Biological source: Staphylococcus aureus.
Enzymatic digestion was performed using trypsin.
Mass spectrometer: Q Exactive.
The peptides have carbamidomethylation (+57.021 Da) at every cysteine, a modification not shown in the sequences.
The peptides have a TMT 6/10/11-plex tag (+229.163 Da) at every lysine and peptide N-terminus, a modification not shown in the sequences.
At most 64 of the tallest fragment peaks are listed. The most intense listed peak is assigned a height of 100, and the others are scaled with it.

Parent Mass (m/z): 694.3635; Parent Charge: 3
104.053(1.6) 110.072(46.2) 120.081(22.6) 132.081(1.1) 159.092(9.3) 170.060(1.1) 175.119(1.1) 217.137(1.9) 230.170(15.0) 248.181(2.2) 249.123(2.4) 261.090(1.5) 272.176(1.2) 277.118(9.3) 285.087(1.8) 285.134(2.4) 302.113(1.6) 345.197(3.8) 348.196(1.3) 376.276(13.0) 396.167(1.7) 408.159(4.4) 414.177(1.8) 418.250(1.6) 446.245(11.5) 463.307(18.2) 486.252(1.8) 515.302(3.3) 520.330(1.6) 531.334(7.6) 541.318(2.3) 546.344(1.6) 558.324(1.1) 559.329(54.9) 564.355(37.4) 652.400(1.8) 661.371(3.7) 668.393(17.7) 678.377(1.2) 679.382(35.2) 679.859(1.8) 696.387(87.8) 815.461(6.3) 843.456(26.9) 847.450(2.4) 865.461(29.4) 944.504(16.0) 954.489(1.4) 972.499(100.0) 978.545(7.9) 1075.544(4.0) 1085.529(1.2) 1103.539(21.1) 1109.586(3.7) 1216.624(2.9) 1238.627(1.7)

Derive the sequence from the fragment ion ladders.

The neutral mass is 2080.069 Da for the 3+ precursor at m/z 694.3635.

y series, C-terminal residue first, counted from water plus a proton (19.018):
y1 376.276: +357.258 = K(+229.16)
y2 463.307: +87.031 = S
y3 564.355: +101.048 = T
y4 679.382: +115.027 = D
y5 865.461: +186.079 = W
y6 978.545: +113.084 = L/I
y7 1109.586: +131.041 = M
y8 1238.627: +129.041 = E
Remainder from the last y ion to MH+: 842.45 = residues not identified by this step

Reading the b ions from the N-terminus, with a proton (1.007) as the start:
b1 345.197: +344.190 = D with the terminal +229.16
b2 446.245: +101.048 = T
b3 559.329: +113.084 = L/I
b4 696.387: +137.058 = H
b5 843.456: +147.069 = F
b6 972.499: +129.043 = E
b7 1103.539: +131.040 = M
b8 1216.624: +113.085 = L/I

It matches DTLHFEMLWDTSK, which is 2080.071 Da by calculation. The mass differences alone cannot distinguish L from I.

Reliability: near certain
Labelled peaks: imm. M 104.053, imm. H 110.072, imm. F 120.081, imm. W 159.092, cleaved tag 230.170, internal FE-CO 249.123, internal EM 261.090, internal FE 277.118, internal HF 285.134, internal WD 302.113, b1 345.197, y1 376.276, internal HFE-H2O 396.167, internal FEM 408.159, internal HFE 414.177, a2 418.250, b2 446.245, y2 463.307, a3 531.334, b3-H2O 541.318, y3-H2O 546.344, b3 559.329, y3 564.355, y4-H2O 661.371, a4 668.393, b4-H2O 678.377, y4 679.382, b4 696.387, a5 815.461, b5 843.456, y5-H2O 847.450, y5 865.461, a6 944.504, b6-H2O 954.489, b6 972.499, y6 978.545, a7 1075.544, b7-H2O 1085.529, b7 1103.539, y7 1109.586, b8 1216.624, y8 1238.627